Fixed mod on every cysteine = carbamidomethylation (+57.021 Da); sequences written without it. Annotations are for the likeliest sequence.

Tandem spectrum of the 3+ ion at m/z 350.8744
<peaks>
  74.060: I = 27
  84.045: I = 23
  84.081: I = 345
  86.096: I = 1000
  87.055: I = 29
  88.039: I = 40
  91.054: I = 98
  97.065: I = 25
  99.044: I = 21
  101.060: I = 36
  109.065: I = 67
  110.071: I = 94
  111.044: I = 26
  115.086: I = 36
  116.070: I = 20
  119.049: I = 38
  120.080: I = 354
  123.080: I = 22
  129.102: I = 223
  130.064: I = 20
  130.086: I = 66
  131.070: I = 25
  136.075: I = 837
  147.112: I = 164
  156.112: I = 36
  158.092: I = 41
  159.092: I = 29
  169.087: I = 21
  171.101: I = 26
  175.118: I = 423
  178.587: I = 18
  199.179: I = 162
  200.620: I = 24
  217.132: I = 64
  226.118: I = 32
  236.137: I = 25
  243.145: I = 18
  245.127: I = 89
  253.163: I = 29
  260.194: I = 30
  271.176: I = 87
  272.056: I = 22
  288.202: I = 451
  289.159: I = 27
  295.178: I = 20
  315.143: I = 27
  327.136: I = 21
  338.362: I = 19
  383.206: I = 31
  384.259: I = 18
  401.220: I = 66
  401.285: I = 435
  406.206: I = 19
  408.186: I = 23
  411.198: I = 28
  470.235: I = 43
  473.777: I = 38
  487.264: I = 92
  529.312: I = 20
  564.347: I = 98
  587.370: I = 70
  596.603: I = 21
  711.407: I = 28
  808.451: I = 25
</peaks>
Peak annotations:
- y1+ +R, 175.12
- y2+ +L, 288.20
- y3+ +L, 401.29
- y4+ +Y, 564.35
- b2+ +NK, 243.15
- b4+ +PF, 487.26
- y1-NH3+, 158.09
- y2-NH3+, 271.18
- y3-NH3+, 384.26
- b2-NH3+, 226.12
- b4-NH3+, 470.24
- a1+, 87.06
- int(PF-CO), 217.13
- int(PF), 245.13
- immonium K-NH3, 84.08
- immonium L/I, 86.10
- immonium F, 120.08
- immonium Y, 136.08
Ranking:
1) NKPFYLLR - 0.99
Mods: none | Formula: C51H79N13O11 | Calculated mass: 1049.6022 Da | Explained intensity: 69% | Bonds covered: 5 of 7

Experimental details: Species sampled: Mytilus edulis. Experimental condition: material: digestive gland mitochondria; extract: phosphoprotein enrichment; treatment: hypoxia-reoxygenation (10 min anoxia, 15 min reoxygenation). Digestion of the proteins employed trypsin. The instrument was Q Exactive.